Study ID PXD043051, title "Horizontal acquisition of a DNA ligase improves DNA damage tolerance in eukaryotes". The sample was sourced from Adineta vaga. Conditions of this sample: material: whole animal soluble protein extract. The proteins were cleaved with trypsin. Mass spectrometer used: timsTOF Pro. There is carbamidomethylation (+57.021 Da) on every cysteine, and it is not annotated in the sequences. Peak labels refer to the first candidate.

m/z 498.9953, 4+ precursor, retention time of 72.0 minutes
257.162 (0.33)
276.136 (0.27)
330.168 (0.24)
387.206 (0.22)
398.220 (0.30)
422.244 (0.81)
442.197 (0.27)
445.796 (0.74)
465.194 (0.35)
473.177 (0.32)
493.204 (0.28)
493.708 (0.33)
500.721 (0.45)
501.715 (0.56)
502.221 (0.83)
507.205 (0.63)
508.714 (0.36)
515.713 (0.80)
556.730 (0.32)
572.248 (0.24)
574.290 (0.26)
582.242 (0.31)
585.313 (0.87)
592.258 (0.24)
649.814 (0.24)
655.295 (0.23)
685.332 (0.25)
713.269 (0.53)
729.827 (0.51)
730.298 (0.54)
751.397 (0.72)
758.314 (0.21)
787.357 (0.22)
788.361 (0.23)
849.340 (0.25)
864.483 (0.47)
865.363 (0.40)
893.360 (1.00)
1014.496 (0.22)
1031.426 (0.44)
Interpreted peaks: 422.244 y3+ +FQK | 751.397 y6+ +TDI | 864.483 y7+ +L | 730.298 b6+ | 893.360 b7+ +Y | 515.713 b8++ +H | 729.827 b12++ | 257.162 y2-H2O+ | 865.363 a7+ | 330.168 internal LTD | 398.220 internal IFH | 473.177 internal HGDY
Leading candidate: CIFHGDYHVLTDIFQK
Confidence: good, 90%
Lower-ranked matches: none
Chemical formula: C92H133N23O25S | Theoretical neutral mass: 1991.9564 Da | Intensity explained: 38% | Cleavages seen: 7 of 15 | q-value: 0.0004 | Neutral mass: 1991.952 Da | Residues the ladder does not order: C1-D6, T11-D12, F14-K16